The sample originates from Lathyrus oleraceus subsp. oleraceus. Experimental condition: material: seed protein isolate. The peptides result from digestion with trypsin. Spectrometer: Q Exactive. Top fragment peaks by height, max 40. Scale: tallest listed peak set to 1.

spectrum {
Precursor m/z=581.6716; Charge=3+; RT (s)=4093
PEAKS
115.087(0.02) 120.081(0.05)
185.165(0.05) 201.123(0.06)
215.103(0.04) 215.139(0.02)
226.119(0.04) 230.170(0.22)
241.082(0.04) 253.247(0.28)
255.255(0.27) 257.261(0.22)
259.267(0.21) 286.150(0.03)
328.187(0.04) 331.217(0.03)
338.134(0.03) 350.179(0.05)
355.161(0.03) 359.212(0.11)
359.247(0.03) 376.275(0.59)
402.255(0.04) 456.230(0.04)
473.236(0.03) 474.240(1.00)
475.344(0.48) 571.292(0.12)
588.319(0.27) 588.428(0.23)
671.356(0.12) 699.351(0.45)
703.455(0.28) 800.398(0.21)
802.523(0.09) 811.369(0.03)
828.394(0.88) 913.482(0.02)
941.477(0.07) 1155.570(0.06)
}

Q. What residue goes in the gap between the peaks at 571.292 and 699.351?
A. The observed gap, 128.059, agrees with the residue mass of glutamine (Q), 128.059.

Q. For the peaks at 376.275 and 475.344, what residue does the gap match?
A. The interval measures 99.069 and matches valine (V), residue mass 99.068.

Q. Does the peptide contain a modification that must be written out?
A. Yes. The peptide carries the following: a TMT 6/10/11-plex tag on the N-terminus and a TMT 6/10/11-plex tag on K11.

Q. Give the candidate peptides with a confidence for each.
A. (+229.16)-EDPQEIVDLVK(+229.16)
How sure: very strong, 99%
Other possibilities: none in contention

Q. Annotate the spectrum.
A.
- 474.240: b2
- 828.394: b5
- 376.275: y1
- 475.344: y2
- 699.351: b4
- 703.455: y4
- 588.428: y3
- 230.170: whole tag
- 800.398: a5
- 671.356: a4
- 571.292: b3
- 359.212: b1
- 802.523: y5
- 941.477: b6
- 1155.570: b8
- 456.230: b2-H2O
- 226.119: int(PQ)
- 215.103: int(VD)
- 328.187: int(IVD)
- 811.369: b5-NH3
- 355.161: int(PQE)
- 331.217: a1
- 359.247: y1-NH3
- 913.482: a6

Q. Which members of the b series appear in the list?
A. b1, b2, b3, b4, b5, b6 and b8.

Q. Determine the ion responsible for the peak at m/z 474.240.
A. Assignment for m/z 474.240: b2, i.e. the first 2 residues (ED), charge 1+.

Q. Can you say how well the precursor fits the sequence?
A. The m/z should be 581.6695 in theory, so the error is +3.6 ppm.